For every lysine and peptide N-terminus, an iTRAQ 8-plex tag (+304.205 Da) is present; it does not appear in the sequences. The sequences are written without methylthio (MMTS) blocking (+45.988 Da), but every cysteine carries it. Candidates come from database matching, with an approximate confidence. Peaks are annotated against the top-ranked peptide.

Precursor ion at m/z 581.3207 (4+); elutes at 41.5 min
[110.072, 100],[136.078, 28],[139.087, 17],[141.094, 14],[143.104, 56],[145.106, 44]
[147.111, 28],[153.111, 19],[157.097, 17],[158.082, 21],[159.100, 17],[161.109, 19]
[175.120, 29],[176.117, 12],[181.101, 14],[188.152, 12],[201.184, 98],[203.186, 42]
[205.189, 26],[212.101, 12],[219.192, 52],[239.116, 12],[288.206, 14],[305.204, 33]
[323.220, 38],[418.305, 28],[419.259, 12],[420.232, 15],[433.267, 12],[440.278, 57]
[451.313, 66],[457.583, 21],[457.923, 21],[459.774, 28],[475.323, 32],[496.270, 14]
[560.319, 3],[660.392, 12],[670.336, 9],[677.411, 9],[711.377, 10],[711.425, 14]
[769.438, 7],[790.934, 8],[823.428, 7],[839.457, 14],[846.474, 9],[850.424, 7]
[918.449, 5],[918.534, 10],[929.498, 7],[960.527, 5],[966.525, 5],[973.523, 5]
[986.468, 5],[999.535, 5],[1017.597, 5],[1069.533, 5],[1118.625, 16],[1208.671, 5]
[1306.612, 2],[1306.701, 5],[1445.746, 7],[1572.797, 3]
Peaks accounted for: [(451.313, "y1 +K"), (839.457, "y4 +QEM"), (420.232, "y4++"), (418.305, "b1 +L"), (918.534, "b6"), (459.774, "b6++"), (1017.597, "b7 +V"), (1118.625, "b8 +T"), (457.583, "b10+++ +HD"), (1572.797, "y11-H2O"), (110.072, "immonium H")]
Peptide call: LRGTADVTHDLQEMK
Probability correct: 0.95
Elemental formula: C85[13C]14H168N28[15N]2O31S
Theoretical neutral mass: 2321.2623 Da
Explained intensity: 24%
Organism: Homo sapiens
Observed mass: 2321.254 Da
Order taken from the database: R2-D6, H9-D10, Q12-M14

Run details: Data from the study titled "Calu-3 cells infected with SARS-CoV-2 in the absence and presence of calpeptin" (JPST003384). Sample species: Homo sapiens. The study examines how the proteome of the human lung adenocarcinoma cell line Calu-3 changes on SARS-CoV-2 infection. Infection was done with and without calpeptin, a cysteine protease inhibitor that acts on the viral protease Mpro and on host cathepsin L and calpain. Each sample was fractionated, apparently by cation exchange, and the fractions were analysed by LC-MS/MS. Recorded for this sample: strain: Calu-3; material: cells. The digest was prepared with trypsin. The spectra were recorded on TripleTOF 5600.